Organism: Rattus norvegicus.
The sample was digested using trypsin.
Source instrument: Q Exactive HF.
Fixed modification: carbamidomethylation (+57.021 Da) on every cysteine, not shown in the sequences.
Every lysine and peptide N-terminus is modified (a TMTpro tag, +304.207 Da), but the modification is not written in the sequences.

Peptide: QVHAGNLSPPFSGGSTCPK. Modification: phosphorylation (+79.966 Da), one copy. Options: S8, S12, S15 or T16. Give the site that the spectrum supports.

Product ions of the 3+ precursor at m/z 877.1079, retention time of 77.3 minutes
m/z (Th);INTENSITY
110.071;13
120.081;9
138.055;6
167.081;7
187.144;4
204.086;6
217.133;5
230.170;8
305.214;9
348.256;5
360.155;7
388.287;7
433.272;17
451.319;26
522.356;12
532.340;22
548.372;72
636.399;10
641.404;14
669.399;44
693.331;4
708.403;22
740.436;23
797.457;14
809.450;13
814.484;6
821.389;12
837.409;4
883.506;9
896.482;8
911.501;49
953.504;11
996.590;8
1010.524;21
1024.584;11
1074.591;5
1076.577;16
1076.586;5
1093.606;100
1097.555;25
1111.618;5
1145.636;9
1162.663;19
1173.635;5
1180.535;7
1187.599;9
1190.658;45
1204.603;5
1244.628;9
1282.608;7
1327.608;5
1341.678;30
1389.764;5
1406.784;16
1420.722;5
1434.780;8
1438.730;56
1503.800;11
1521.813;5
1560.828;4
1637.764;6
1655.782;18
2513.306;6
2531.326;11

Putting the modification on S8 matches y8 at 1097.555, y10 at 1341.678 and y11 at 1438.730; putting it on S12 does not. The assignment to S8 agrees with y8 at 1097.555, y10 at 1341.678 and y11 at 1438.730, while the assignment to S15 does not. Localization to S8 is in line with y8 at 1097.555, y10 at 1341.678 and y11 at 1438.730; localization to T16 is not. It sits on S8: QVHAGNLS[+79.9663]PPFSGGSTCPK.

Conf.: almost certain
Fragment assignments: 1093.606 b8-H3PO4, 548.372 y2, 1438.730 y11, 911.501 b6, 1190.658 b9-H3PO4, 669.399 b3, 1341.678 y10, 451.319 y1, 1097.555 y8, 740.436 b4, 708.403 y3, 532.340 b2, 1010.524 y7, 433.272 b1, 797.457 b5, 641.404 a3, 110.071 immonium H, 809.450 y4, 953.504 y6, 1024.584 b7, 883.506 a6, 305.214 intact tag, 1244.628 y9, 120.081 immonium F, 896.482 y5, 1434.780 b11-H3PO4, 996.590 a7, 1521.813 b12-H3PO4, 1420.722 y11-H2O